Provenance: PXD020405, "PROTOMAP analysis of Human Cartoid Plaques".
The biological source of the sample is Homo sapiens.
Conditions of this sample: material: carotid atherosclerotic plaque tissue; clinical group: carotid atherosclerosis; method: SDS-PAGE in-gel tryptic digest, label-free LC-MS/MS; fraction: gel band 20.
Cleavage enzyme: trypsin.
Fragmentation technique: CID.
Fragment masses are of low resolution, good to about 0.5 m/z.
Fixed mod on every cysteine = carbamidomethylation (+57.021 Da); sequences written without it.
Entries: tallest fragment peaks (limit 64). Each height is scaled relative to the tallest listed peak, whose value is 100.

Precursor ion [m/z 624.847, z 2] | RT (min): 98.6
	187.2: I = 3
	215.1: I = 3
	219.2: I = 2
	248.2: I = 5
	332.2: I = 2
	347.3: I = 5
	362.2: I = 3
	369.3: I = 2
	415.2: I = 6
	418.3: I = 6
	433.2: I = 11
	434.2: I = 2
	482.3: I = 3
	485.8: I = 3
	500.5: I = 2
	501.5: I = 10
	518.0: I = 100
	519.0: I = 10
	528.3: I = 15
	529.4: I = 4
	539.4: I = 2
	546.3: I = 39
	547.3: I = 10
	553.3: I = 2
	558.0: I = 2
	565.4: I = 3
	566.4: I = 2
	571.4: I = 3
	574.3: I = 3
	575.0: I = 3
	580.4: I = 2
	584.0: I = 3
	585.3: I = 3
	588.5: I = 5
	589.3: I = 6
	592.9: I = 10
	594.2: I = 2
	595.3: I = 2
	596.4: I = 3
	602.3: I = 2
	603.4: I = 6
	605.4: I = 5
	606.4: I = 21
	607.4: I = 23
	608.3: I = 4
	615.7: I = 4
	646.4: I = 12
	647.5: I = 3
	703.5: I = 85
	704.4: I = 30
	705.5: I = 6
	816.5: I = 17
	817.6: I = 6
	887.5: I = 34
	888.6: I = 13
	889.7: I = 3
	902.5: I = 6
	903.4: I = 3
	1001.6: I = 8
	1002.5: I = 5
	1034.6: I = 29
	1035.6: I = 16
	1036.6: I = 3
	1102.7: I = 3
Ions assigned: 248.2 y2+ +TK, 347.3 y3+ +V, 418.3 y4+ +A, 646.4 y6+ +S[+27.9949]L, 703.5 y7+ +G, 816.5 y8+ +L, 887.5 y9+ +A, 1034.6 y10+ +M[+15.9949], 518.0 y10++, 215.1 b2+ +TL, 362.2 b3+ +M[+15.9949], 433.2 b4+ +A, 546.3 b5+ +L, 603.4 b6+ +G, 902.5 b9+ +S[+27.9949]LA, 1001.6 b10+ +V, 1102.7 b11+ +T, 415.2 b4-H2O+, 528.3 b5-H2O+, 585.3 b6-H2O+, 187.2 a2+, 434.2 b4+ M+1, 529.4 b5-H2O+ M+1, 547.3 b5+ M+1, 647.5 y6+ M+1, 704.4 y7+ M+1, 817.6 y8+ M+1, 888.6 y9+ M+1, 903.4 b9+ M+1, 1002.5 b10+ M+1, 1035.6 y10+ M+1
Match: TLM[+15.9949]ALGS[+27.9949]LAVTK 0.90
Modified residues: oxidation on M3 and formylation on S7
Formula: C54H97N13O18S
Theoretical neutral mass: 1247.6795 Da
Share of listed intensity explained: 76%
Backbone bonds with an ion: 9 of 11
Species: Homo sapiens
Precursor neutral mass: 1247.679 Da